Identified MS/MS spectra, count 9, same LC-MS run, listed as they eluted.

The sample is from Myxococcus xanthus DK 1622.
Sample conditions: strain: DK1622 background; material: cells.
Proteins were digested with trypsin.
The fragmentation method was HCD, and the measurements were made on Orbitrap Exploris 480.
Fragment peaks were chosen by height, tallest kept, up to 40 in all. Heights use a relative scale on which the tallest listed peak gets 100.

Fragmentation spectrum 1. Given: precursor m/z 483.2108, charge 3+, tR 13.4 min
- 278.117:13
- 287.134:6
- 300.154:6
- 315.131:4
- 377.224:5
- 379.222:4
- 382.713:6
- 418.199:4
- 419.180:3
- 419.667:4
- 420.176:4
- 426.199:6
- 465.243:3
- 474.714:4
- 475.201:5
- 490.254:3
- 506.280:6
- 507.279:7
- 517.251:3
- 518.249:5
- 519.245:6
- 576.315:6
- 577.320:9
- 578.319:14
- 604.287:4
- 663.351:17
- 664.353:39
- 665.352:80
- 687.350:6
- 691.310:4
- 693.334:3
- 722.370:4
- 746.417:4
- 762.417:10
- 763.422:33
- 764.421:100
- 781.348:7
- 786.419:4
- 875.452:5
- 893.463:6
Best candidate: ISHQMC[Carbamidomethyl]SWENR (probable)
Ions assigned: y3 at 418.20, y4 at 604.29, y5 at 691.31
Probable second peptide in the scan: AEVSAQMVK/2 at m/z 481.75, with b3 at 300.15, y3 at 377.22, y5 at 576.32, y6 at 663.35, y7 at 762.42

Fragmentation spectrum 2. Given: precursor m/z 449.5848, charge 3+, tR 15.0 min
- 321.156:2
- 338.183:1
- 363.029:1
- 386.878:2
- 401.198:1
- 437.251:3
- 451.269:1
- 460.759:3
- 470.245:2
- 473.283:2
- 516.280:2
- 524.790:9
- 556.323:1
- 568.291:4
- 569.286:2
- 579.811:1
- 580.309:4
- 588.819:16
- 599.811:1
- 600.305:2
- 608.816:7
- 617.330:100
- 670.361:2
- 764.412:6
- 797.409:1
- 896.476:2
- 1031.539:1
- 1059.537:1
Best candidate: IGQQRPVMVYR (confident)
Ions assigned: y2 at 338.18, y3 at 437.25, y4 at 568.29, y6 at 764.41, y7^2 at 460.76, y8^2 at 524.79, y9^2 at 588.82, y10^2 at 617.33, y2-NH3 at 321.16, y8-NH3 at 1031.54, y8-NH3^2 at 516.28, y9-NH3^2 at 580.31, y10-NH3^2 at 608.82, int. GQQR at 470.25

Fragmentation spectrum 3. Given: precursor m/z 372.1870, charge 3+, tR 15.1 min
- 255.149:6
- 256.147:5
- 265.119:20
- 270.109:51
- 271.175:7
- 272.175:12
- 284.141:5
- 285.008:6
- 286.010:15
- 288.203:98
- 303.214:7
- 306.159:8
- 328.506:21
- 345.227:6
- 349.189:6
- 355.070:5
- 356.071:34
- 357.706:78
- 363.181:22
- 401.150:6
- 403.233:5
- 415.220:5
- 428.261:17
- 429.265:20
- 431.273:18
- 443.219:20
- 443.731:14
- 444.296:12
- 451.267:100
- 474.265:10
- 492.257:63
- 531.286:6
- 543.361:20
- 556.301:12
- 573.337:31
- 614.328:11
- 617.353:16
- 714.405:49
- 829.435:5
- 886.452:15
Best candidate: MPGDPWQKR (confident)
Ions assigned: y2 at 303.21, y3 at 431.27, y4 at 617.35, y5 at 714.41, y5^2 at 357.71, y6 at 829.44, y6^2 at 415.22, y7 at 886.45, y7^2 at 443.73, y8^2 at 492.26, y8^3 at 328.51, b4 at 401.15, y5-NH3^2 at 349.19, int. PGD at 270.11

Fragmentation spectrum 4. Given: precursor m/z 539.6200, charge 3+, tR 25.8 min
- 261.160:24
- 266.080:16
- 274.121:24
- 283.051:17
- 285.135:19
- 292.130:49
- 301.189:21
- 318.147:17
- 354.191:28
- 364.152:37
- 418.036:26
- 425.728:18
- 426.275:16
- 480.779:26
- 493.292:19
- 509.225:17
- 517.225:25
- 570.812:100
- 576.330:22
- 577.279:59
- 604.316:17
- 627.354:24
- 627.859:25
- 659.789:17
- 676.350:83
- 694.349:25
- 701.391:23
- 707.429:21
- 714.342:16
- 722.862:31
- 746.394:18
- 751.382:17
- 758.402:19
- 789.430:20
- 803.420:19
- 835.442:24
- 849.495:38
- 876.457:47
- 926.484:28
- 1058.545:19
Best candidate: TDFLYQAAHLNKPV (probable)
Ions assigned: y8 at 849.50, y10^2 at 570.81, y11^2 at 627.35, y13^2 at 758.40, b3 at 364.15, int. HLNK at 493.29, y11^2 M+1 at 627.86

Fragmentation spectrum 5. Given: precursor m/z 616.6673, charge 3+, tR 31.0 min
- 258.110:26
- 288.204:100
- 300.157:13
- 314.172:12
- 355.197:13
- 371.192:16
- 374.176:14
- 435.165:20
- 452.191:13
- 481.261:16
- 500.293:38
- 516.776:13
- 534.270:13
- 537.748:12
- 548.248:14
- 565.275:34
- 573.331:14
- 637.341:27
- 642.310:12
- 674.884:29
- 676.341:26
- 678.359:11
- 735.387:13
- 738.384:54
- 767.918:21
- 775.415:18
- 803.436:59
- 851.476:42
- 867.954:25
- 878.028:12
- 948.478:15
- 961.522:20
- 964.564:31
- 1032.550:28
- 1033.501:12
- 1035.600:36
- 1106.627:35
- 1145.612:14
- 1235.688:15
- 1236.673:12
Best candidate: IEAGEIEAALLTHPDIR (confident)
Ions assigned: y2 at 288.20, y4 at 500.29, y5 at 637.34, y6 at 738.38, y7 at 851.48, y8 at 964.56, y9 at 1035.60, y10 at 1106.63, y11 at 1235.69, y12^2 at 674.88, y14^2 at 767.92, y15^2 at 803.44, y16^2 at 867.95, b3 at 314.17, b4 at 371.19, int. EAG at 258.11, int. GEI at 300.16
Probable second peptide in the scan: QHDALLGAEDPKLSEM[Oxidation]ALLASVVHTYQK/5 at m/z 616.92, with b4 at 452.19, b5 at 565.28, y5 at 676.34, b6 at 678.36, y6 at 775.42, y9 at 1032.55

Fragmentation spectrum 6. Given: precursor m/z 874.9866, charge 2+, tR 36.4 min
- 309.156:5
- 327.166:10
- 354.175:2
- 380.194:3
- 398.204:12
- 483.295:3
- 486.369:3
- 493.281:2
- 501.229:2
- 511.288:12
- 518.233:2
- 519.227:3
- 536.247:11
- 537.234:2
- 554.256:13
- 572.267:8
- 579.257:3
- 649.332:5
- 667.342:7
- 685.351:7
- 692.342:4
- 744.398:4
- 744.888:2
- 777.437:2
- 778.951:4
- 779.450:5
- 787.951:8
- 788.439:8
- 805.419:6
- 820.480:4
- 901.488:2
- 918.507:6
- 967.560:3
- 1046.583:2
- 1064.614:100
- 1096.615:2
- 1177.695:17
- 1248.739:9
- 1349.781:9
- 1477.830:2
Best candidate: SSPQTAIPFGNYLLIK (confident)
Ions assigned: y4 at 486.37, y8 at 967.56, y9 at 1064.61, y10 at 1177.70, y11 at 1248.74, y12 at 1349.78, y13 at 1477.83, y14^2 at 787.95, b5 at 501.23, b6 at 572.27, b7 at 685.35, y14-H2O^2 at 778.95, b6-H2O at 554.26, b7-H2O at 667.34, int. PQT-H2O at 309.16, int. PQT at 327.17, int. PQTA at 398.20, int. PQTAI at 511.29, int. PFGNY at 579.26, int. PFGNYL at 692.34, y14-H2O^2 M+1 at 779.45

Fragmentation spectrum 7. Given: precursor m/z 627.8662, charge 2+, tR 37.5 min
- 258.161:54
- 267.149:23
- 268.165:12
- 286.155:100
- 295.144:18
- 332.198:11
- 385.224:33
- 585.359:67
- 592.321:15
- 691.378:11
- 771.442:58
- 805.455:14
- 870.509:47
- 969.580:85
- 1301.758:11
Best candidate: VWVVWPLVEK (probable)
Ions assigned: y5 at 585.36, y6 at 771.44, y7 at 870.51, y8 at 969.58, b2 at 286.16, b3 at 385.22, a2 at 258.16

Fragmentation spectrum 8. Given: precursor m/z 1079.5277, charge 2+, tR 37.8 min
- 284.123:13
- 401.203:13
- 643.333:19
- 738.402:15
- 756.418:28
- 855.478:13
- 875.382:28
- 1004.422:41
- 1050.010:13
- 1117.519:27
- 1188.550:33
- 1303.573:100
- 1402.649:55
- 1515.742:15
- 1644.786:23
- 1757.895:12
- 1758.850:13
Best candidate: ATEVLELVDALEQDDDVQR (confident)
Ions assigned: y7 at 875.38, y8 at 1004.42, y9 at 1117.52, y10 at 1188.55, y11 at 1303.57, y12 at 1402.65, y13 at 1515.74, y14 at 1644.79, b4 at 401.20, b6 at 643.33, b7 at 756.42, b8 at 855.48, b3-H2O at 284.12, b7-H2O at 738.40

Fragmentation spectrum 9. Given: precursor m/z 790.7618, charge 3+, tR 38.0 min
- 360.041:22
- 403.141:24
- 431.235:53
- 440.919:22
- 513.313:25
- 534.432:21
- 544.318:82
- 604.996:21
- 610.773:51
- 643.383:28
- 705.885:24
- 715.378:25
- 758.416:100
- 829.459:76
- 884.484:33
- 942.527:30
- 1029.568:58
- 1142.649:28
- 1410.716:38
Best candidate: IVAFEGPVAGGTELSLADVIAQGR (probable)
Ions assigned: y4 at 431.24, y5 at 544.32, y6 at 643.38, y7 at 758.42, y8 at 829.46, y9 at 942.53, y10 at 1029.57, y11 at 1142.65, y14^2 at 715.38, b9 at 884.48, b15-H2O at 1410.72